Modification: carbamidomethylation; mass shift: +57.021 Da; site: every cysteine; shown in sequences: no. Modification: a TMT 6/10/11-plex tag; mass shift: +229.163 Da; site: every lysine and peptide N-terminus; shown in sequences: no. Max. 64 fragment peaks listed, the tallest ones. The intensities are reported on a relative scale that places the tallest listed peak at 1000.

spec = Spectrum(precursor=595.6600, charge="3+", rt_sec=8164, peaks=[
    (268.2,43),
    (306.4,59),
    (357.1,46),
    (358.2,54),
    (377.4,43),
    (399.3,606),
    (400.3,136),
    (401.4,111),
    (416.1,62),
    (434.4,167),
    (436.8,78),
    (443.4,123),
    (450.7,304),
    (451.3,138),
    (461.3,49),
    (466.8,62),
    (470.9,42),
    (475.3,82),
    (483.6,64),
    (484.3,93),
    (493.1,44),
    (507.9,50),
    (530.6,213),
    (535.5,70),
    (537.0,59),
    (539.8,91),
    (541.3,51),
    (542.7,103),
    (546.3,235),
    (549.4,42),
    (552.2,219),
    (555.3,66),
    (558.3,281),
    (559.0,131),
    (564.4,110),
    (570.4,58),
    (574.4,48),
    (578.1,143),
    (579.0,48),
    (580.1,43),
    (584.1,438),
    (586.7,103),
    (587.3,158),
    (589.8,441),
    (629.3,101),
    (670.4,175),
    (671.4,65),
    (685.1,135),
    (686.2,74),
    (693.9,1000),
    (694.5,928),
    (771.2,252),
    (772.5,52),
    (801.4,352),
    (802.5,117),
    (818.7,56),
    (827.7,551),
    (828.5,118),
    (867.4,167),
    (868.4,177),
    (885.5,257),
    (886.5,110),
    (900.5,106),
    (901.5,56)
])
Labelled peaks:
399.3: y(4)
555.3: y(5) +R
670.4: y(6) +D
885.5: y(8) +NT
443.4: y(8) 2+
358.2: b(1) +Q
629.3: b(4) +ATV
801.4: b(6) +GD
900.5: b(7) +V
450.7: b(7) 2+
507.9: b(8) 2+ +N
558.3: b(9) 2+ +T
693.9: b(11) 2+ +DR
771.2: b(13) 2+ +PG
827.7: b(14) 2+ +L
867.4: y(8)-H2O
868.4: y(8)-NH3
434.4: y(8)-H2O 2+
549.4: b(9)-H2O 2+
589.8: p-H2O 3+
400.3: y(4) isotope
671.4: y(6) isotope
802.5: b(6) isotope
886.5: y(8) isotope
901.5: b(7) isotope
Hits:
  QATVGDVNTDRPGLL, 99%
Mods: only the fixed ones; Calculated monoisotopic mass: 1783.9631 Da; Error: -2.8 ppm; Cleavages seen: 10 of 14; Neutral mass: 1783.958 Da; Specificity: one end was not made by the enzyme

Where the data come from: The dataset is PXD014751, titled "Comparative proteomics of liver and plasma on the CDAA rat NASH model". The sample was prepared from Rattus norvegicus. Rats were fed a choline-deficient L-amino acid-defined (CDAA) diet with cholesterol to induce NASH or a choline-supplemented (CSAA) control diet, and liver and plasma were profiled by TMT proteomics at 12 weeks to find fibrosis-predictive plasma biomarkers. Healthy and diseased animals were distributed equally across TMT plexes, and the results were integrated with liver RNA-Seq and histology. Sample details: strain: Han Wistar (RjHan:WI); time: 12 weeks on diet; diet: CDAA and CSAA animals mixed in one TMT plex. Cleaved with trypsin. Acquisition details: instrument Orbitrap Fusion Lumos, fragmentation CID. MS2 resolution: low (0.5 m/z tolerance).